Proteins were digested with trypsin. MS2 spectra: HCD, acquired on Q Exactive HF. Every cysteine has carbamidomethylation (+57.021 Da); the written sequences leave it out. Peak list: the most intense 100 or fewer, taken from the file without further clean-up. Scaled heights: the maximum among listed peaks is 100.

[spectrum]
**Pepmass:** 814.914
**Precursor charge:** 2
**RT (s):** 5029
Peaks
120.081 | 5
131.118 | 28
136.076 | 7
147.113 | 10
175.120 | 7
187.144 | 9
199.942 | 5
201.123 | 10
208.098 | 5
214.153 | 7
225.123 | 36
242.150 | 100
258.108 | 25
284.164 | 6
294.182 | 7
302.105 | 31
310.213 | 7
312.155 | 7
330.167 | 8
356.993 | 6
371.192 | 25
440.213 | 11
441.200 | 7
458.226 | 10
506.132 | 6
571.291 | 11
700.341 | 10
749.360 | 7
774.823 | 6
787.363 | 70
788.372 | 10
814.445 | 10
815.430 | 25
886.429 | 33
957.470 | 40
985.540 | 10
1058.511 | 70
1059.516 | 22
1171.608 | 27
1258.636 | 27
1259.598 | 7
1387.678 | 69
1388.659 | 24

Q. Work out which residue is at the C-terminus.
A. Lysine [K].

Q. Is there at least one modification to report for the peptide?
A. Modifications to report: none.

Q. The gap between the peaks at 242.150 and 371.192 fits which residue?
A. Peak-to-peak difference 129.042; matches glutamate (E), residue mass 129.043.

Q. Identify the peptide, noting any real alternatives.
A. IQESLTAVSENYFK
Certainty: confident
Close rivals: -

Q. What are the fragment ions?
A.
147.113 → y1
294.182 → y2
571.291 → y4
700.341 → y5
787.363 → y6
886.429 → y7
957.470 → y8
1058.511 → y9
1171.608 → y10
1258.636 → y11
1387.678 → y12
242.150 → b2
371.192 → b3
458.226 → b4
749.360 → y13-H2O++
225.123 → b2-NH3
440.213 → b4-H2O
441.200 → b4-NH3
214.153 → a2
201.123 → int SL
258.108 → int QE
312.155 → int ESL-H2O
330.167 → int ESL
120.081 → imm. F
136.076 → imm. Y
788.372 → y6 isotope
1059.516 → y9 isotope

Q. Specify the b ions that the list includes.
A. b2, b3 and b4.

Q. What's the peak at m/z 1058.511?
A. m/z 1058.511: y9, the last 9 residues (TAVSENYFK), charge 1+.